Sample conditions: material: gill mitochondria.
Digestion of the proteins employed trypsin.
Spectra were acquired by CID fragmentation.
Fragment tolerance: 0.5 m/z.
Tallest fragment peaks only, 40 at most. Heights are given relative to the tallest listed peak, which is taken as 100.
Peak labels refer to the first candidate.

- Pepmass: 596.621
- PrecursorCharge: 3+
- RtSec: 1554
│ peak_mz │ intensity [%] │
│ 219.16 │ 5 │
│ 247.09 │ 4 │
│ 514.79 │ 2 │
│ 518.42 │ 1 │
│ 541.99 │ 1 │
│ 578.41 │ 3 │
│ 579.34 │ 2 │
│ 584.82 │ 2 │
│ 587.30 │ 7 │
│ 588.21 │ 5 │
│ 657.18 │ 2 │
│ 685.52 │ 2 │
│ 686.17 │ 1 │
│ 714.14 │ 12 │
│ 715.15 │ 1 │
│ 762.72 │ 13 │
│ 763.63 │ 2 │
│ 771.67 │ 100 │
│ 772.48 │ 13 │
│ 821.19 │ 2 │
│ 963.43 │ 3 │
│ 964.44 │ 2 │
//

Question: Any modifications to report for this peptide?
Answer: No, there is none to report.

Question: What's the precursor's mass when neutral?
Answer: A neutral mass of 1786.841 Da follows from (m/z − 1.00728) × 3.

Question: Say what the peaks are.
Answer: y11^2 = 685.52, y12^2 = 714.14, y13^2 = 771.67, y14^2 = 821.19, b2 = 247.09, a2 = 219.16, y13-H2O^2 or y13-NH3^2 = 762.72

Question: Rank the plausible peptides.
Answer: FVDGGTEQHTQYIHR
Conf.: firm, 99%

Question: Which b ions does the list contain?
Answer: b2.

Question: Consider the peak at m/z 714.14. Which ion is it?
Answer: m/z 714.14 is labelled y12^2, which refers to the last 12 residues (GGTEQHTQYIHR), charge 2+.

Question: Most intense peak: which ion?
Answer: That peak, m/z 771.67, is y13^2: the last 13 residues (DGGTEQHTQYIHR), charge 2+.